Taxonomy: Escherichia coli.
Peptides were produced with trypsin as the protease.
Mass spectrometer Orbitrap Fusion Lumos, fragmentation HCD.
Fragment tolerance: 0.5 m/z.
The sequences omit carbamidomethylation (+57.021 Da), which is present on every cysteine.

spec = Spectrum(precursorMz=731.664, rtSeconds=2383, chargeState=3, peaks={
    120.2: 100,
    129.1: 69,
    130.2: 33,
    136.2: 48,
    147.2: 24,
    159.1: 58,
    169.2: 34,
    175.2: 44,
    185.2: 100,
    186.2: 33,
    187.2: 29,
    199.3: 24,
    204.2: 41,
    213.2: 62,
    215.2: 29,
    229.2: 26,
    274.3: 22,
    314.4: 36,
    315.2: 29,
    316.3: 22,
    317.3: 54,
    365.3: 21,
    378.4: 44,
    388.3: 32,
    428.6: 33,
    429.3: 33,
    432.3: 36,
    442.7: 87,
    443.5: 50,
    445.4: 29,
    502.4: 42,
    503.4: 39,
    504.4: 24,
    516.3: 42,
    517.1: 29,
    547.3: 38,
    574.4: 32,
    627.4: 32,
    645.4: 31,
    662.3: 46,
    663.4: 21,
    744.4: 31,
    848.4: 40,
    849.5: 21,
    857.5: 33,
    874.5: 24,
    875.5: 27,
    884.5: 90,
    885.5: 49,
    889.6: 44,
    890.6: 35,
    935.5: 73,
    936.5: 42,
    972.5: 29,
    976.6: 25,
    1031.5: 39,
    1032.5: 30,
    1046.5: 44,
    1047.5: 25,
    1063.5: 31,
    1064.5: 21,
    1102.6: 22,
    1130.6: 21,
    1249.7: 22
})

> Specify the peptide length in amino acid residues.
Number of residues: 19.

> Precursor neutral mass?
The neutral mass is 2191.970 Da, from (m/z − 1.00728) × 3.

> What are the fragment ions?
175.2 (y1 +R), 317.3 (y3 +AA), 432.3 (y4 +D), 547.3 (y5 +D), 274.3 (y5²⁺), 662.3 (y6 +D), 848.4 (y7 +W), 935.5 (y8 +S), 1063.5 (y9 +Q), 365.3 (b3 +RAH), 627.4 (b5 +FD), 314.4 (b5²⁺), 378.4 (b7²⁺ +AG), 884.5 (b8 +E), 442.7 (b8²⁺), 1031.5 (b9 +F), 516.3 (b9²⁺), 1130.6 (b10 +V), 229.2 (y2-NH3), 129.1 (a1), 1102.6 (a10), 120.2 (imm(F)), 159.1 (imm(W)), 663.4 (y6 13C), 849.5 (y7 13C), 885.5 (b8 13C), 936.5 (y8 13C), 1032.5 (b9 13C), 1064.5 (y9 13C)

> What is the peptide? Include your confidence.
RAHFDAGEFVQSWDDDAAR
Match confidence: almost certain, 99%

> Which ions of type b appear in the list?
b3, b5, b7, b8, b9 and b10.

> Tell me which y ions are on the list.
y1, y3, y4, y5, y6, y7, y8 and y9.